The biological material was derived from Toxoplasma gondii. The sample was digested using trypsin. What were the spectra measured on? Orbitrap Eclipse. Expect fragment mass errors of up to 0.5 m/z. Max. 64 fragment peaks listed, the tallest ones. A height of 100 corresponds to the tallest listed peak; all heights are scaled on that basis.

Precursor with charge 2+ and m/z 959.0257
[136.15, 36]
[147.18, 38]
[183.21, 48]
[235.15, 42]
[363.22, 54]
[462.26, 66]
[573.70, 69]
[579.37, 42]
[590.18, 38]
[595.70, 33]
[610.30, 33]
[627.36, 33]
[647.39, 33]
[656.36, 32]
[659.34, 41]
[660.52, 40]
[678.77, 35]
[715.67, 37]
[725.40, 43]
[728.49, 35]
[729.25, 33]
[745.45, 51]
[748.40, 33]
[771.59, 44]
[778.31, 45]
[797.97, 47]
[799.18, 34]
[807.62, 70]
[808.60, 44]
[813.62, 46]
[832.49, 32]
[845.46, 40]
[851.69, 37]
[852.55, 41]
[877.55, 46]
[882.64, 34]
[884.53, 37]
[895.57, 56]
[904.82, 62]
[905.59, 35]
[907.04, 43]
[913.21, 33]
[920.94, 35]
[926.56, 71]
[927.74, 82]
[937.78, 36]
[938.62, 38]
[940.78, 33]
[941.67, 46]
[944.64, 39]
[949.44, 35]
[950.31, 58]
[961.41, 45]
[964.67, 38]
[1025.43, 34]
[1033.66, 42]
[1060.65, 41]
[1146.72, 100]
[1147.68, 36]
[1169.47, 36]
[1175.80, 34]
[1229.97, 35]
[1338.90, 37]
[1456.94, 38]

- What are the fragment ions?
  1146.72 (b10); 807.62 (b7); 462.26 (y4); 950.31 (prec-H2O++); 363.22 (y3); 808.60 (b7 isotope); 771.59 (y7); 1033.66 (b9); 579.37 (b5); 147.18 (y1); 884.53 (y8); 1338.90 (y12); 1147.68 (b10 isotope)

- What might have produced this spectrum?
  GHRIDEVPELPLVVSEK [high]

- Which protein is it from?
  Ribosomal protein RPL4 (RPL4, S8ESF3), residues 173 to 189.